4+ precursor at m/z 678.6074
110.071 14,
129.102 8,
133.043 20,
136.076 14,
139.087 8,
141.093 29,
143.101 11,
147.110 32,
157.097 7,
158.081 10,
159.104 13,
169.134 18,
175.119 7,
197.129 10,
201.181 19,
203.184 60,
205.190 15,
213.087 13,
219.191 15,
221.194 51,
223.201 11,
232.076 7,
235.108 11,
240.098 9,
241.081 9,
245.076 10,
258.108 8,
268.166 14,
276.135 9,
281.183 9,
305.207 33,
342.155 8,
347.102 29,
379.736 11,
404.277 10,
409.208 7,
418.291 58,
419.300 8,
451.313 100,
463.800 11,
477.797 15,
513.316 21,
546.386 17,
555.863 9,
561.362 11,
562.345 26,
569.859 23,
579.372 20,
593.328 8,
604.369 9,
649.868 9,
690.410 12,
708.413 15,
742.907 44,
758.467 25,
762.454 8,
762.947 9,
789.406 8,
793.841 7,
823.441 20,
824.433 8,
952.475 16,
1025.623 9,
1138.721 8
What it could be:
  LK(+304.21)PDPVALC(+57.02)ADFQEDEQK(+304.21) | 99%
Formula: C105[13C]14H191N29[15N]2O38S
Monoisotopic mass: 2710.4097 Da
Precursor mass error: -3.4 ppm
Matched intensity: 43%
Bonds covered: 12 of 17
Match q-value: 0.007
Fragment ions: 451.313 [y1], 579.372 [y2], 708.413 [y3], 823.441 [y4], 952.475 [y5], 546.386 [b2], 758.467 [b4], 379.736 [b4++], 477.797 [b6++], 1025.623 [b7], 513.316 [b7++], 1138.721 [b8], 569.859 [b8++], 649.868 [b9++], 742.907 [b11++], 561.362 [y2-H2O], 562.345 [y2-NH3], 690.410 [y3-H2O], 268.166 [int PVA], 347.102 [int C(+57.02)AD], 409.208 [int PDPV], 593.328 [int PDPVAL], 133.043 [immonium C(cam)]

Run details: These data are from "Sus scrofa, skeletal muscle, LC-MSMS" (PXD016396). The sample material stems from Sus scrofa domesticus. Muscle lysed in SDS/urea buffer with PMSF, reduced with TCEP, alkylated with iodoacetamide, trypsin digested, iTRAQ 8-plex labelled, pooled and fractionated; nano-LC-MS/MS on an Orbitrap instrument. Recorded for this sample: run type: fraction series; strain: Duroc x Landrace x Large White crossbred; material: longissimus dorsi skeletal muscle; multiplexed diets: control (1.31% lysine), lysine deficiency (0.83% lysine), lysine rescue, pooled reference; fraction: 8. Digestion protease: trypsin. Data were collected with HCD fragmentation on Orbitrap Fusion.